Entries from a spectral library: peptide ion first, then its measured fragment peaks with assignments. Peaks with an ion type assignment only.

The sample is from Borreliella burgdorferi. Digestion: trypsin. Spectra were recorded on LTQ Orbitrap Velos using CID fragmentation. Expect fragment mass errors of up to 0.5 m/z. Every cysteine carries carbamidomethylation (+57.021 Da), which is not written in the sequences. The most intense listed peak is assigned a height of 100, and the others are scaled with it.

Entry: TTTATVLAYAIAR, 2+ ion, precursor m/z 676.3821
mass=246.2, height=11 [y2+]
mass=359.4, height=18 [y3+]
mass=430.4, height=21 [y4+]
mass=458.4, height=4 [b5-H2O+]
mass=557.3, height=18 [b6-H2O+]
mass=566.5, height=14 [y11-H2O++]
mass=575.4, height=17 [b6+ or y5-H2O+]
mass=593.4, height=47 [y5+]
mass=594.4, height=8 [y5+ iso1]
mass=660.5, height=4 [a7+]
mass=664.4, height=48 [y6+]
mass=665.5, height=8 [y6+ iso1]
mass=667.5, height=100 [p-H2O++]
mass=688.3, height=5 [b7+]
mass=741.4, height=21 [b8-H2O+]
mass=742.5, height=3 [b8-H2O+ iso1]
mass=759.4, height=16 [b8+]
mass=777.5, height=61 [y7+]
mass=778.5, height=15 [y7+ iso1]
mass=876.6, height=14 [y8+]
mass=877.5, height=4 [y8+ iso1]
mass=922.5, height=6 [b9+]
mass=975.5, height=10 [b10-H2O+]
mass=976.6, height=4 [b10-H2O+ iso1]
mass=977.6, height=14 [y9+]
mass=978.6, height=4 [y9+ iso1]
mass=1048.6, height=5 [y10+]
mass=1088.7, height=7 [b11-H2O+]
mass=1106.6, height=16 [b11+]
mass=1107.6, height=7 [b11+ iso1]
mass=1149.6, height=12 [y11+]
mass=1150.7, height=3 [y11+ iso1]
mass=1159.7, height=4 [b12-H2O+]
mass=1177.6, height=7 [b12+]
mass=1178.7, height=3 [b12+ iso1]
ID confidence: 99%